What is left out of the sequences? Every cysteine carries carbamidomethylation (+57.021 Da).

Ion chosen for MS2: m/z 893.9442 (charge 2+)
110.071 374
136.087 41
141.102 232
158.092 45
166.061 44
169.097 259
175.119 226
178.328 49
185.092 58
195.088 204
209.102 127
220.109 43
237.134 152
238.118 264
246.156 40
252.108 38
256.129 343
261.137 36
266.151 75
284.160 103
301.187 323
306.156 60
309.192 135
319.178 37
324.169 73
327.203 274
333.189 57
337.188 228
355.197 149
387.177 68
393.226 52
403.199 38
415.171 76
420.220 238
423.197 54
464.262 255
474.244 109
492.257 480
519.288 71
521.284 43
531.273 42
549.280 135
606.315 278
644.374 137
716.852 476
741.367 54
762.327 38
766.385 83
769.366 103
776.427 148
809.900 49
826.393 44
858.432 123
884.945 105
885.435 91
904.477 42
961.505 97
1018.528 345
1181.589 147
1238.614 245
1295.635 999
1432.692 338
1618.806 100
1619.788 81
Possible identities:
  APSVHGGYGGQGISVSSAR - very strong, 99%
PTMs: none | Molecular formula: C75H119N25O26 | Calculated mass: 1785.8758 Da | Explained intensity: 86% | Bond coverage: 16 of 18 | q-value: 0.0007 | Observed mass: 1785.874 Da | Order not fixed by the main ion series: G7-Y8, G12-I13
Fragment matches:
mz,ion
1295.64,y14
492.26,b5
716.85,y15++
110.07,imm. H
1018.53,y11
256.13,b3
1432.69,y15
606.32,y6
327.20,a4
238.12,b3-H2O
169.10,b2
464.26,a5
1238.61,y13
420.22,y4
141.10,a2
337.19,b4-H2O
175.12,y1
195.09,internal HG
237.13,internal VH
355.20,b4
776.43,y8
549.28,b6
858.43,y18++
474.24,b5-H2O
884.95,precursor-H2O++
769.37,b8
284.16,internal PSV
1618.81,y17
961.51,y10
885.44,precursor-NH3++
766.39,y16++
415.17,internal HGGY
266.15,internal PSV-H2O
324.17,internal SVH
519.29,y5
306.16,internal SVH-H2O
185.09,internal PS
333.19,y3
741.37,a8
809.90,y17++
158.09,y1-NH3
826.39,b9
521.28,a6
904.48,y9
531.27,b6-H2O
246.16,y2
252.11,internal HGG
403.20,y4-NH3

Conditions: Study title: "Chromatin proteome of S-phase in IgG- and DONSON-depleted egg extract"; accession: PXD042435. This one is from Xenopus laevis. Sample conditions: material: egg extract replicating chromatin; fraction: band 09. The protease used was trypsin. Tandem mass spectra were obtained on Orbitrap Fusion Lumos.